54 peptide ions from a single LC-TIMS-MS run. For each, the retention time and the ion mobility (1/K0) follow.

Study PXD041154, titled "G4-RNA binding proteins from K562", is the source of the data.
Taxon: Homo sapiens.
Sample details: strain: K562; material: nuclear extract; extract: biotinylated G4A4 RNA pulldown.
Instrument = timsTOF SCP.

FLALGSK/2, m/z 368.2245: 20.6 min, 1/K0 0.717
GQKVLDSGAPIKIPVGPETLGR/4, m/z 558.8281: 26.3 min, 1/K0 0.884
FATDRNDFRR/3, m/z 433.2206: 11.9 min, 1/K0 0.716
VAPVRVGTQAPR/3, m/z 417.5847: 11.8 min, 1/K0 0.738
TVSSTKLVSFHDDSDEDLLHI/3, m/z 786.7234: 30.4 min, 1/K0 0.975
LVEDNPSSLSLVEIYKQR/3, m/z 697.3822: 30.4 min, 1/K0 0.960
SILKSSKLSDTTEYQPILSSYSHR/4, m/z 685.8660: 24.0 min, 1/K0 0.905
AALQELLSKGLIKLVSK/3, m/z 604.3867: 39.6 min, 1/K0 0.857
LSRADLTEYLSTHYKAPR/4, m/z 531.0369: 25.8 min, 1/K0 0.814
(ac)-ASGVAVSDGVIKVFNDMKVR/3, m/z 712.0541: 40.3 min, 1/K0 0.951
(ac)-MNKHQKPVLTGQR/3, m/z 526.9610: 10.3 min, 1/K0 0.751
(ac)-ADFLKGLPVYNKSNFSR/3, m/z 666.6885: 36.2 min, 1/K0 0.889
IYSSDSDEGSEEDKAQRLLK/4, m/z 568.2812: 18.4 min, 1/K0 0.827
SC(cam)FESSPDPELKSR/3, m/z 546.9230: 16.0 min, 1/K0 0.756
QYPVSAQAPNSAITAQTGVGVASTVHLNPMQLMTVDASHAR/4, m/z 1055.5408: 35.1 min, 1/K0 1.160
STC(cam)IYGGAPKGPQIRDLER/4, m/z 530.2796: 20.0 min, 1/K0 0.830
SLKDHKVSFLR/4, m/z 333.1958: 15.4 min, 1/K0 0.671
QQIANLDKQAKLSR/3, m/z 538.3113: 14.1 min, 1/K0 0.808
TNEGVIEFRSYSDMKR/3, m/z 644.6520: 21.1 min, 1/K0 0.867
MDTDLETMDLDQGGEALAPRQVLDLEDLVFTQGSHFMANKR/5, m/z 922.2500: 42.6 min, 1/K0 1.072
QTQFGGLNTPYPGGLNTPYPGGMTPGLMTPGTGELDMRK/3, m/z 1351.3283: 36.5 min, 1/K0 1.151
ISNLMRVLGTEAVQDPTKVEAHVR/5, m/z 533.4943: 28.3 min, 1/K0 0.840
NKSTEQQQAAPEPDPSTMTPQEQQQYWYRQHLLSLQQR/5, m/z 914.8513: 25.0 min, 1/K0 1.027
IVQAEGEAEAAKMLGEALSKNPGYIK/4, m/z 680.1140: 36.0 min, 1/K0 0.921
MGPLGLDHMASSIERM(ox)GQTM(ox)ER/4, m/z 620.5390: 26.3 min, 1/K0 0.878
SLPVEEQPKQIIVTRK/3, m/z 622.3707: 17.5 min, 1/K0 0.868
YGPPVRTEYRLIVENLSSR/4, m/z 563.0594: 30.7 min, 1/K0 0.815
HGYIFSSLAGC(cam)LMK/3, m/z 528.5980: 33.8 min, 1/K0 0.834
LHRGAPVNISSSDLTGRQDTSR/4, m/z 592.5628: 15.5 min, 1/K0 0.878
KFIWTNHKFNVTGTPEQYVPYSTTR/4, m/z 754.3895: 26.9 min, 1/K0 0.852
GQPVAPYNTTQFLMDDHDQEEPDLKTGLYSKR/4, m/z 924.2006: 27.8 min, 1/K0 1.075
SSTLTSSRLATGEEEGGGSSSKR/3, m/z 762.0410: 12.4 min, 1/K0 0.965
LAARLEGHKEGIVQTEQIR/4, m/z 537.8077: 15.2 min, 1/K0 0.842
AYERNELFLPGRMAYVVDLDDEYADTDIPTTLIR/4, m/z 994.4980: 41.9 min, 1/K0 0.984
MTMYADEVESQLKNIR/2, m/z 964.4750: 31.7 min, 1/K0 1.157
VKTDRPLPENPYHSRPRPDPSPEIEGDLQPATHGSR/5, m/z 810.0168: 17.0 min, 1/K0 0.984
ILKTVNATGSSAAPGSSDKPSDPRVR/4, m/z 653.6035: 12.7 min, 1/K0 0.916
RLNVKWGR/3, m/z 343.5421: 14.4 min, 1/K0 0.710
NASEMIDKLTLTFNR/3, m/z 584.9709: 34.7 min, 1/K0 0.823
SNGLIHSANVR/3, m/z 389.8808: 12.5 min, 1/K0 0.711
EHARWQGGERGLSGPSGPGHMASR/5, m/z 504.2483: 13.2 min, 1/K0 0.840
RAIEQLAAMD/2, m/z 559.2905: 21.9 min, 1/K0 0.843
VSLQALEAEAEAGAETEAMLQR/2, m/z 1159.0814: 42.0 min, 1/K0 1.236
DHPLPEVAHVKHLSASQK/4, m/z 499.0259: 13.6 min, 1/K0 0.766
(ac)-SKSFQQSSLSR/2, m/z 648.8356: 15.8 min, 1/K0 0.935
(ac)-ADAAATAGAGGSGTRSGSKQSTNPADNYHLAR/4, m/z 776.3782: 16.0 min, 1/K0 0.972
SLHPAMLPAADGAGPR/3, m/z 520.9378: 19.2 min, 1/K0 0.755
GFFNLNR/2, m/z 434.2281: 27.9 min, 1/K0 0.768
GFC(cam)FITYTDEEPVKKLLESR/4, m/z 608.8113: 36.6 min, 1/K0 0.844
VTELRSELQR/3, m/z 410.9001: 14.7 min, 1/K0 0.725
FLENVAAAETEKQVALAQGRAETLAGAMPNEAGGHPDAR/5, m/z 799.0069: 33.8 min, 1/K0 1.026
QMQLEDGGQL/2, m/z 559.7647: 26.1 min, 1/K0 0.841
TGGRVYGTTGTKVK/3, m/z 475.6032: 7.3 min, 1/K0 0.766
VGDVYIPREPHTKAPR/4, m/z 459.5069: 14.3 min, 1/K0 0.808